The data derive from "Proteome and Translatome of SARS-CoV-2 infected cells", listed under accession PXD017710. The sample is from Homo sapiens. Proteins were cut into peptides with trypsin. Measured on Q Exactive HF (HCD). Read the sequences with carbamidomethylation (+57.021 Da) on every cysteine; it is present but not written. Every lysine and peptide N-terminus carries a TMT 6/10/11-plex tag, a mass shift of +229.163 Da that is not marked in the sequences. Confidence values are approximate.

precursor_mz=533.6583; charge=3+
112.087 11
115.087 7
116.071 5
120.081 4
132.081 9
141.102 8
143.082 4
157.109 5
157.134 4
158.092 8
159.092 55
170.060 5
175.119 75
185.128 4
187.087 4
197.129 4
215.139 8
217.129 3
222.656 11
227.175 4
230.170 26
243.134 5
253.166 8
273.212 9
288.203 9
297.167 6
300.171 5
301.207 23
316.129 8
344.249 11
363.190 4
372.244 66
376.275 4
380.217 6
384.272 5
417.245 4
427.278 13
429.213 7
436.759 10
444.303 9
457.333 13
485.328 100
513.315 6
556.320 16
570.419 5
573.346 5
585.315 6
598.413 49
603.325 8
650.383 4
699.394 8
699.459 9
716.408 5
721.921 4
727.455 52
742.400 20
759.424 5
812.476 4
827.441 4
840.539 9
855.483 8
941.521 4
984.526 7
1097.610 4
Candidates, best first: {"AALLELWELRR": "99%"}
Precursor error: +1.5 ppm
Explained intensity: 83%
Cleavages seen: 9 of 10
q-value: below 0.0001
Protein: Spectrin alpha chain, non-erythrocytic 1 (SPTAN1, Q13813)
Protein positions: 450-460
Taxon: Homo sapiens
Order not fixed by the main ion series: L9-R10
Peak annotations: b3+ at 485.328, y1+ at 175.119, b2+ at 372.244, immonium W at 159.092, b5+ at 727.455, b4+ at 598.413, cleaved tag at 230.170, b1+ at 301.207, y5-NH3+ at 742.400, y4-NH3+ at 556.320, a3+ at 457.333, y3-NH3+ at 427.278, y3++ at 222.656, a2+ at 344.249, immonium R-NH3 at 112.087, y6++ at 436.759, a5+ at 699.459, a1+ at 273.212, b6+ at 840.539, y3+ at 444.303, int LE-CO at 215.139, y6-NH3+ at 855.483, y1-NH3+ at 158.092, int WE at 316.129, y7-NH3+ at 984.526, int ELW at 429.213, int WELR at 585.315, y5++ at 380.217, int LE at 243.134, y5+ at 759.424, y1-H2O+ at 157.109, a4+ at 570.419, int LW at 300.171, y4+ at 573.346, int AL at 185.128, int AL-CO at 157.134, y8-NH3+ at 1097.610, int LL at 227.175